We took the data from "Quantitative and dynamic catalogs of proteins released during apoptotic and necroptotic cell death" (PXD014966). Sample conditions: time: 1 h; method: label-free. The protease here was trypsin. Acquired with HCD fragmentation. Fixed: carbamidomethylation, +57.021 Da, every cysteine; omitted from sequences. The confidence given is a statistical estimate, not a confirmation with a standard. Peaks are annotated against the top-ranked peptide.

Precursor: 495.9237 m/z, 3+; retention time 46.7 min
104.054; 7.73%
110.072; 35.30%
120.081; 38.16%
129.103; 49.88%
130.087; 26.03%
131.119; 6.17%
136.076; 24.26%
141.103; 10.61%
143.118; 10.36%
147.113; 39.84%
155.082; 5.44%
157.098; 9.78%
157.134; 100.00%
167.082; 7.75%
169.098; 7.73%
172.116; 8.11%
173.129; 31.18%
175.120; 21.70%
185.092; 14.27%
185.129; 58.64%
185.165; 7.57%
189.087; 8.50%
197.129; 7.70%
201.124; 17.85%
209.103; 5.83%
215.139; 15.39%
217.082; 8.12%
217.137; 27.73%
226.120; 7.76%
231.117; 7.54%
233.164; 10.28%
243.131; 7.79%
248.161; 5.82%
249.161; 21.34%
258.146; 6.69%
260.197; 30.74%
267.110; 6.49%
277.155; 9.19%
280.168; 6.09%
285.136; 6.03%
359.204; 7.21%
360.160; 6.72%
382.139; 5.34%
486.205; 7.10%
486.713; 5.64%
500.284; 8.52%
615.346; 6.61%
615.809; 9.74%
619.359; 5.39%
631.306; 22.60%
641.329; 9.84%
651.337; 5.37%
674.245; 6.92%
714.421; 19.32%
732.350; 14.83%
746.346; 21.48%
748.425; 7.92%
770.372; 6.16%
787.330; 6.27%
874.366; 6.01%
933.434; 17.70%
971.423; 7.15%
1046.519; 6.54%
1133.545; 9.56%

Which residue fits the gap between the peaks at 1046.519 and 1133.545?
Observed 87.026, residue mass 87.032, matched to serine (S).

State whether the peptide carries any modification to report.
No, nothing to report.

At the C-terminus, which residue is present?
K, that is, lysine.

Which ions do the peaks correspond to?
147.11: y1 +K
260.20: y2 +I
641.33: y5 +HED
770.37: y6 +E
933.43: y7 +Y
1046.52: y8 +I
1133.55: y9 +S
615.81: y10++ +P
185.13: b2 +AL
129.10: y1-H2O
130.09: y1-NH3
157.13: a2
382.14: HED internal
110.07: imm H
136.08: imm Y

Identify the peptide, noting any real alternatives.
ALAPSIYEHEDIK (confidence 0.99)

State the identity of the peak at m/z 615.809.
Peak at m/z 615.809, assigned y10++: the last 10 residues (PSIYEHEDIK), charge 2+.

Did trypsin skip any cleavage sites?
The peptide contains none.